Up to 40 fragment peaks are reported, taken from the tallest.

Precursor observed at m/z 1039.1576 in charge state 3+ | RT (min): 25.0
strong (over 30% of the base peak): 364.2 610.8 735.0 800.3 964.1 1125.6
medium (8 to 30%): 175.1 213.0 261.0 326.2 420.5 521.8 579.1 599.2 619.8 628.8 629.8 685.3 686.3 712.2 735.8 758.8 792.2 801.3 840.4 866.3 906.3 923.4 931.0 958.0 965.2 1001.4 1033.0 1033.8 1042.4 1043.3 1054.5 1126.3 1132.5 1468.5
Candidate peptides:
1. ILHSQSSLGMTTMEMPLTDSDKLC(+57.02)TYR	99%
Modifications: carbamidomethylation on C24 | Chemical formula: C130H215N35O45S4 | Theoretical neutral mass: 3114.4494 Da | Error: +0.5 ppm | Matched intensity: 66% | Cleavages seen: 14 of 26 | Source protein: Integrator complex subunit 2 (IntS2, Q9VX31) | Protein positions: 1052-1078 | Species: Drosophila melanogaster | Order not fixed by the main ion series: S4-L8, M13-E14, P16-D19, S20-D21, C24-Y26
Peak assignments:
| m/z | ion |
|---|---|
| 175.1 | y1 |
| 599.2 | y4 |
| 712.2 | y5 |
| 840.4 | y6 |
| 1042.4 | y8 |
| 521.8 | y8++ |
| 1468.5 | y12 |
| 735.0 | y12++ |
| 800.3 | y13++ |
| 1125.6 | y19++ |
| 964.1 | y25+++ |
| 1001.4 | y26+++ |
| 364.2 | b3 |
| 866.3 | b8 |
| 923.4 | b9 |
| 1054.5 | b10 |
| 628.8 | b12++ |
| 758.8 | b14++ |
| 906.3 | b9-NH3 |
| 685.3 | b13-H2O++ |
| 579.1 | b5 or y9++ |
| 1043.3 | y8 isotope |

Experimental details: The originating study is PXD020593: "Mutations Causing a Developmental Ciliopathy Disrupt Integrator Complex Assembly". The study's record names Drosophila melanogaster and Homo sapiens. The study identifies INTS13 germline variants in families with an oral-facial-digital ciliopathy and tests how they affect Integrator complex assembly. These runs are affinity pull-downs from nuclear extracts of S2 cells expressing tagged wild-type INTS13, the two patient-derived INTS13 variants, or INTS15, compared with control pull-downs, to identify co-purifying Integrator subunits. Conditions of this sample: strain: S2. Digested with trypsin. Run on Orbitrap Fusion. Expect fragment mass errors of up to 0.5 m/z.